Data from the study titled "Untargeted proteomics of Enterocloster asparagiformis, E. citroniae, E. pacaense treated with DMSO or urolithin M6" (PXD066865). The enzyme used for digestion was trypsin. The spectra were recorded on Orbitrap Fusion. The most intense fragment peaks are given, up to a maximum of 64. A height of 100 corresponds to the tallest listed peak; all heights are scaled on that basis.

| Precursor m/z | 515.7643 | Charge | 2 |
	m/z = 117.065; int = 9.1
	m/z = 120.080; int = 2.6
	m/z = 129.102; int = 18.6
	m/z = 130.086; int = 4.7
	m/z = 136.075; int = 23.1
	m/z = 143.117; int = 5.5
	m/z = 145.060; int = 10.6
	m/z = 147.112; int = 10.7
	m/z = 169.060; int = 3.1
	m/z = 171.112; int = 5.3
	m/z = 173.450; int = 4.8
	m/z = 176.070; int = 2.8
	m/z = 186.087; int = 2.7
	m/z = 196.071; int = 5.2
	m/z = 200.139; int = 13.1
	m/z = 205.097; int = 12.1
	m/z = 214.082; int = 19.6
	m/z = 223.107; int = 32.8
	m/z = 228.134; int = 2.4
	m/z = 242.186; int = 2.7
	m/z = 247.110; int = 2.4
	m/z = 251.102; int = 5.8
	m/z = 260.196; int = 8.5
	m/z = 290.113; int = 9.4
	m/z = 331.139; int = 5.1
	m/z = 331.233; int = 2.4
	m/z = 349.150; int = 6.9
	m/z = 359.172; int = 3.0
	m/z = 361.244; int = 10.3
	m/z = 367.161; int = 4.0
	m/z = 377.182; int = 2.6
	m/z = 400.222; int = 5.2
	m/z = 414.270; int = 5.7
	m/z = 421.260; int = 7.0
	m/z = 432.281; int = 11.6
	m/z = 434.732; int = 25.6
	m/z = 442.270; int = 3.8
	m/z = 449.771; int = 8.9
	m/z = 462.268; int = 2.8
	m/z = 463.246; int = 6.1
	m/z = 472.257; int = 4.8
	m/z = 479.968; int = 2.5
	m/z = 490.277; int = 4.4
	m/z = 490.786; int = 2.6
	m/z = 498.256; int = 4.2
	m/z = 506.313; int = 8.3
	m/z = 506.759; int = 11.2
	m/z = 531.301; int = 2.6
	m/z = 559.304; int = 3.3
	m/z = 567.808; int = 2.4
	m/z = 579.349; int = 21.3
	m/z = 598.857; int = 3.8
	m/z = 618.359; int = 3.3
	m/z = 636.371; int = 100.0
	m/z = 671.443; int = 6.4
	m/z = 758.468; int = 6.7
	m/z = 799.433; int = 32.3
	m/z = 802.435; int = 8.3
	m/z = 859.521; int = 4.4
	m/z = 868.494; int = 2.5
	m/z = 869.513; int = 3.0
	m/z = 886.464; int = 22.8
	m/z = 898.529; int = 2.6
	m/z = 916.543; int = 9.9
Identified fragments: 147.112 y1, 260.196 y2, 361.244 y3, 432.281 y4, 579.349 y5, 636.371 y6, 799.433 y7, 400.222 y7²⁺, 886.464 y8, 145.060 b2, 129.102 y1-H2O, 130.086 y1-NH3, 242.186 y2-H2O, 414.270 y4-H2O, 618.359 y6-H2O, 434.732 y8-H2O²⁺, 214.082 b3-H2O, 117.065 a2, 506.759 prec-H2O²⁺, 205.097 int. GF, 223.107 int. SY-CO, 251.102 int. SY, 377.182 int. GFAT, 120.080 F immonium, 136.075 Y immonium
ID: GSSYGFATLK [secure]
Modified residues: none | Formula: C47H71N11O15 | Precursor mass error: +0.9 ppm | Bond coverage: 8 of 9